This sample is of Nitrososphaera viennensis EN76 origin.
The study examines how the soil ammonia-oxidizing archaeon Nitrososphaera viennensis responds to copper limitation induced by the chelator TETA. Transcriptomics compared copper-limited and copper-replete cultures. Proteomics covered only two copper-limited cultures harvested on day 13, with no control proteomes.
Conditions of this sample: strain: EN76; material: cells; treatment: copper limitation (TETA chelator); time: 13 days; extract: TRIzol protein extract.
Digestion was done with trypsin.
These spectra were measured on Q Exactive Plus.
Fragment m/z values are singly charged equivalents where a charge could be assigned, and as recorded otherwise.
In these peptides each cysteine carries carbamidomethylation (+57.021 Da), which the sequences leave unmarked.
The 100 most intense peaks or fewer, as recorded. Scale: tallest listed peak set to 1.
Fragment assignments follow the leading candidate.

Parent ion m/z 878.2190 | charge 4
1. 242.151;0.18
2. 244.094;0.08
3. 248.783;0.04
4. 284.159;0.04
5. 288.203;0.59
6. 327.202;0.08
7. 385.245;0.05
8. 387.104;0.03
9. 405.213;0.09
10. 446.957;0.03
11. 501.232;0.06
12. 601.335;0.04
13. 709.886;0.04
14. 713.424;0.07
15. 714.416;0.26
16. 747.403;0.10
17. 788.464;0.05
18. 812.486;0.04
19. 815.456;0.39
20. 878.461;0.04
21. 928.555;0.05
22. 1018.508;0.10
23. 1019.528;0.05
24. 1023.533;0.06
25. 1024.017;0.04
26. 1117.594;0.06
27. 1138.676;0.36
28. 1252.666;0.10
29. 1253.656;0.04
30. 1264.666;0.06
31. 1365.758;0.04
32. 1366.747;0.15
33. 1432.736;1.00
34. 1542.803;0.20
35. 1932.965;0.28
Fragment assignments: 288.203 is y2, 788.464 is y7, 1018.508 is y9, 1117.594 is y10, 1264.666 is y11, 1432.736 is y13, 1932.965 is y18, 1023.533 is y19^2+, 242.151 is b2, 405.213 is b3, 1252.666 is b11, 1365.758 is b12, 601.335 is b5-H2O, 244.094 is NE internal
Potential peptides:
1) QLYTIGGKDYLIVIGSLNEPAFVDDKTGVDLR [0.90]
Calculated mass: 3508.8454 Da | Backbone bonds with an ion: 12 of 31 | Protein match: Uncharacterized protein (NVIE_1457, A0A060HQ44) | Protein positions: 30-61 | Protein's organism: Nitrososphaera viennensis | Order not fixed by the main ion series: Q1-L2, T4-L11, G15-E19, P20-A21, K26-D30, L31-R32